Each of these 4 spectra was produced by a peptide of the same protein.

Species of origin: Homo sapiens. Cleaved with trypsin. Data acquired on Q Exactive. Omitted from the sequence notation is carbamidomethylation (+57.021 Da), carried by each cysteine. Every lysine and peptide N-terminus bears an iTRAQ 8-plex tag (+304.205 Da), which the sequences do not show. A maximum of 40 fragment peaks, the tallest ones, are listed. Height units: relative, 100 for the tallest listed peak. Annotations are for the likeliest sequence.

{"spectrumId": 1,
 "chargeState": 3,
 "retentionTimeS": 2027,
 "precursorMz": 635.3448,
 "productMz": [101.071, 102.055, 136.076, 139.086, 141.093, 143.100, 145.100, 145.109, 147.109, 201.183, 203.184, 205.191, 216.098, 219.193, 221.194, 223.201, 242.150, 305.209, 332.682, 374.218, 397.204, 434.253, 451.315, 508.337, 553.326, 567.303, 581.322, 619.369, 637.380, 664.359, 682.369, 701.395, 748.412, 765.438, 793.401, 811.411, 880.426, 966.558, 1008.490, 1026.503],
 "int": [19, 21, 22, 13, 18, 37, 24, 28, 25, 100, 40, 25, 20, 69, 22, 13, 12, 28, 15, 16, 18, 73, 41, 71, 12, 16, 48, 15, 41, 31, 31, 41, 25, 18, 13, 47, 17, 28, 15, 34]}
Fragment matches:
imm. Q: 101.071
imm. E: 102.055
int(SQ): 216.098
int(QL): 242.150
whole tag: 305.209
y4-H2O++: 374.218
b1: 434.253
y1: 451.315
y2: 508.337
a2: 553.326
b2: 581.322
y3-H2O: 619.369
y3: 637.380
b3-H2O: 664.359
b3: 682.369
y4-NH3: 748.412
y4: 765.438
b4-H2O: 793.401
b4: 811.411
b5-H2O: 880.426
b6-H2O: 1008.490
b6: 1026.503
Possible identities:
* EFTESQLQEGK, secure

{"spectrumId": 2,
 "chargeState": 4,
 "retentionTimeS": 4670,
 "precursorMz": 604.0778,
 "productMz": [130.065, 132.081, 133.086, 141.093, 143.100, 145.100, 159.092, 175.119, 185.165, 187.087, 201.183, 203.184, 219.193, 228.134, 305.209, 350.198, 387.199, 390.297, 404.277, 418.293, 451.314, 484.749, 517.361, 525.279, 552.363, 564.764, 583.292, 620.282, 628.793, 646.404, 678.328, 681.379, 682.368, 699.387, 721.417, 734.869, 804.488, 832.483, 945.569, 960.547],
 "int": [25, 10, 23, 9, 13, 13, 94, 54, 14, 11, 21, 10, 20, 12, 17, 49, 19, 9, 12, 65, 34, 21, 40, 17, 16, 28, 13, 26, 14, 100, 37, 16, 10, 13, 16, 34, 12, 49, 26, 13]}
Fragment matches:
imm. W: 159.092
y1: 175.119
int(VQ): 228.134
y6++: 350.198
y3: 387.199
a1: 390.297
b1: 418.293
y9++: 484.749
b2: 517.361
int(PDVGR): 525.279
y10++: 564.764
y5-NH3: 583.292
y11-NH3++: 620.282
y11++: 628.793
b3: 646.404
y12++: 678.328
y6-H2O: 681.379
y6-NH3: 682.368
y6: 699.387
y13++: 734.869
a4: 804.488
b4: 832.483
b5: 945.569
Possible identities:
* LVEWIIVQCGPDVGRPDR, secure

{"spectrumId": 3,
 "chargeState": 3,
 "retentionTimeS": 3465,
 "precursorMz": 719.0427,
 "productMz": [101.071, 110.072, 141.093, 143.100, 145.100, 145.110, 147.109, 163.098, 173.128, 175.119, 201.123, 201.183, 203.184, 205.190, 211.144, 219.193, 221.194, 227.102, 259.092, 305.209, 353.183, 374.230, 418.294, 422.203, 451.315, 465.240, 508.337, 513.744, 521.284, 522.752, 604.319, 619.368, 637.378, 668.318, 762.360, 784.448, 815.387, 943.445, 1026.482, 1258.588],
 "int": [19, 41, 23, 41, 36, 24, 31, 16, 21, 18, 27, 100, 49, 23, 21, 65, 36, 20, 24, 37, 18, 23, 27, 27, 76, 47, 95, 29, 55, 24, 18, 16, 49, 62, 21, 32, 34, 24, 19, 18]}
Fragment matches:
imm. Q: 101.071
whole tag: 305.209
y1: 451.315
y2: 508.337
b2: 521.284
b3-CH4SO: 604.319
y3-H2O: 619.368
y3: 637.378
b3: 668.318
y4: 784.448
b4: 815.387
b5: 943.445
b6-H2O: 1026.482
b8: 1258.588
Possible identities:
* TDM[+15.9949]FQTVDLFEGK, secure

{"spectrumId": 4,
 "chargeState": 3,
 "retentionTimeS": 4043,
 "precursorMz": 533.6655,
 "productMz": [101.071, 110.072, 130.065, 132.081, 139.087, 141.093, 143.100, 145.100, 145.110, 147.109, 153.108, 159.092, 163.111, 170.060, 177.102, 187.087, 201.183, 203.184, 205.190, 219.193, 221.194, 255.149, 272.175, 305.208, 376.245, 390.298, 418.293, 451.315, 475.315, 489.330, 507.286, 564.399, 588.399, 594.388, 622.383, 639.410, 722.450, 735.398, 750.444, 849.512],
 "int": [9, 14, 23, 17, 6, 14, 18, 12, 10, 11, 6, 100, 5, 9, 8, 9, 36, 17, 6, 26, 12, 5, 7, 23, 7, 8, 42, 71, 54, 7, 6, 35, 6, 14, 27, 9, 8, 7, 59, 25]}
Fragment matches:
imm. Q: 101.071
imm. W: 159.092
whole tag: 305.208
a1: 390.298
b1: 418.293
y1: 451.315
b2: 475.315
y2: 564.399
a3: 594.388
b3: 622.383
a4: 722.450
b4: 750.444
b5: 849.512
Possible identities:
* LGFQVWLK, secure

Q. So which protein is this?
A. Transgelin (TAGLN, Q01995).

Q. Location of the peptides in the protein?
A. LVEWIIVQCGPDVGRPDR (30-47), LGFQVWLK (50-57), TDMFQTVDLFEGK (109-121), EFTESQLQEGK (162-172).

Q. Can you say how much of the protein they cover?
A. The coverage comes to 50 of 201 residues, or 25%.